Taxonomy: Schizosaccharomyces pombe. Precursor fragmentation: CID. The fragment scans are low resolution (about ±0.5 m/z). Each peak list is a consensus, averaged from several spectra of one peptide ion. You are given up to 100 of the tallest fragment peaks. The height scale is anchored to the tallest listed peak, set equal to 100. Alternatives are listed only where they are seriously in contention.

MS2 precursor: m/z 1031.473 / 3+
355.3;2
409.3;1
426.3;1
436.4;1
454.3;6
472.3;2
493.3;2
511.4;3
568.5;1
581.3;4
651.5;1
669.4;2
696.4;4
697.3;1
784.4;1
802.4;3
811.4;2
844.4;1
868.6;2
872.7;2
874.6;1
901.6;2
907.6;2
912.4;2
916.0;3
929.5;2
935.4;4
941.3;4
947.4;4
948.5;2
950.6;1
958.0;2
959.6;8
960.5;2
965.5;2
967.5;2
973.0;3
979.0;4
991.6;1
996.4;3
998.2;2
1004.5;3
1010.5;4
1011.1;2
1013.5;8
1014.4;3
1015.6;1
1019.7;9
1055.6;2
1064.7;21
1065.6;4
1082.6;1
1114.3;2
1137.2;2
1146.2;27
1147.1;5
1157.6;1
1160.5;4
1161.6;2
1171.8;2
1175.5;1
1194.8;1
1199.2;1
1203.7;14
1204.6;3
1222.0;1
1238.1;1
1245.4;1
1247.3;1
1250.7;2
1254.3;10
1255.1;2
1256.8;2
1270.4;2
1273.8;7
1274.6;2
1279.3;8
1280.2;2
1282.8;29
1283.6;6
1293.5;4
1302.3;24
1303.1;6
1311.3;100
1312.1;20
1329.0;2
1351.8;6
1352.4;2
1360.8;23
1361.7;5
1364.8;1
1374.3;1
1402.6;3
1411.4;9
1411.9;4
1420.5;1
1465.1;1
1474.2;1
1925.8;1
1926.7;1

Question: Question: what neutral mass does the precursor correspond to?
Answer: 3091.397 Da, calculated as (m/z − 1.00728) × 3.

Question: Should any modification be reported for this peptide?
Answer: Yes. To report: oxidation on M18.

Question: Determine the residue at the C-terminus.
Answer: The residue is lysine (K).

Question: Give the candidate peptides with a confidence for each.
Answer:
1. TGLTVGGTDYPISSGHEM(ox)IFTTDDAYAEK, 99%

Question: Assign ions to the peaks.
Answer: b5-H2O at 454.3 | b5 at 472.3 | b6-H2O at 511.4 | y5 at 581.3 | y6 at 696.4 | y6 iso1 at 697.3 | b9 at 802.4 | y15++ at 872.7 | y8 at 912.4 | y16++ at 916.0 | y26+++ at 941.3 | b10-H2O at 947.4 | b10-H2O iso1 at 948.5 | y17++ at 959.6 | y27+++ at 979.0 | y9-NH3 at 996.4 | y9 at 1013.5 | y9 iso1 at 1014.4 | y19++ at 1064.7 | y20++ at 1146.2 | y10 at 1160.5 | y10 iso1 at 1161.6 | y21++ at 1203.7 | y22++ at 1254.3 | y23++ at 1282.8 | y24-H2O++ at 1302.3 | y24++ at 1311.3 | y25-H2O++ at 1351.8 | y25++ at 1360.8 | y26++ at 1411.4